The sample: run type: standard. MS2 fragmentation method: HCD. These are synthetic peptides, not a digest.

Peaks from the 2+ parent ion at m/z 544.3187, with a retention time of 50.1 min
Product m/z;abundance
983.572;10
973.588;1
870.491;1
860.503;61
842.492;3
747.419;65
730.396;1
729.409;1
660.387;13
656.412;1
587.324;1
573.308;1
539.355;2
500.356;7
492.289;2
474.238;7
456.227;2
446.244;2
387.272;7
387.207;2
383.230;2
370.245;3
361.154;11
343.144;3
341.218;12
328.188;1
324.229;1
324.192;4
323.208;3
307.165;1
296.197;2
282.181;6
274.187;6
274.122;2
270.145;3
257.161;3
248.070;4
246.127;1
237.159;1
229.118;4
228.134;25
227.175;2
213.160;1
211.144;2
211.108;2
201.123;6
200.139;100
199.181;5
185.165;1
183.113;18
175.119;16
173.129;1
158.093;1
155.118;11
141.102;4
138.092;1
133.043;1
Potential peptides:
1) NLLSC(cam)LLVR (very strong)
Monoisotopic mass: 1086.6220 Da | Bond coverage: 8 of 8
Peak assignments: 175.119 y1, 274.187 y2, 387.272 y3, 500.356 y4, 660.387 y5, 747.419 y6, 860.503 y7, 973.588 y8, 228.134 b2, 341.218 b3, 158.093 y1-NH3, 257.161 y2-NH3, 370.245 y3-NH3, 729.409 y6-H2O, 730.396 y6-NH3, 842.492 y7-H2O, 211.108 b2-NH3, 323.208 b3-H2O, 324.192 b3-NH3, 200.139 a2, 173.129 int(LS-CO), 183.113 int(LS-H2O), 185.165 int(LV-CO), 199.181 int(LL-CO), 201.123 int(LS), 213.160 int(LV), 227.175 int(LL), 246.127 int(C(cam)L-CO), 248.070 int(SC(cam)), 274.122 int(C(cam)L), 343.144 int(LSC(cam)-H2O), 361.154 int(LSC(cam)), 387.207 int(C(cam)LL), 474.238 int(LLSC(cam)), 133.043 Imm-C(cam)